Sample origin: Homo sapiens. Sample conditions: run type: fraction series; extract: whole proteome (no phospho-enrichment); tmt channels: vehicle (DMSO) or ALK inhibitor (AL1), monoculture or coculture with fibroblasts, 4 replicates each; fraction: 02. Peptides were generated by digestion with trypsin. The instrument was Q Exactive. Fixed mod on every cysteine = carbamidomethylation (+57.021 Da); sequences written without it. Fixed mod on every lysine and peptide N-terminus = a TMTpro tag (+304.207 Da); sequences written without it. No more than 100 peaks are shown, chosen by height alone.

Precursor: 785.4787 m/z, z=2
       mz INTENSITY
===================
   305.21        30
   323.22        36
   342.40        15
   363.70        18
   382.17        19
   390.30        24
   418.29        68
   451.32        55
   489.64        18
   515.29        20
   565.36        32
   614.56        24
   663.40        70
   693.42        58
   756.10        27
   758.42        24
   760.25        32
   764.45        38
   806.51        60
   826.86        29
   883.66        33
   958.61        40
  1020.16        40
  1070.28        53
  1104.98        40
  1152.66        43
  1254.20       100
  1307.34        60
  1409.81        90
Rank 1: LFQITPDK
Confidence: confident
Mods: only the fixed ones
Monoisotopic mass: 1568.9423 Da
Share of listed intensity explained: 40%
Protein: U3 small nucleolar RNA-associated protein 4 homolog (UTP4, Q969X6)
Order taken from the database: P6-D7
Labelled peaks: tag ion at 305.21; a1 at 390.30; b1 at 418.29; y1 at 451.32; b2 at 565.36; y3 at 663.40; b3 at 693.42; y4 at 764.45; b4 at 806.51; y7 at 1152.66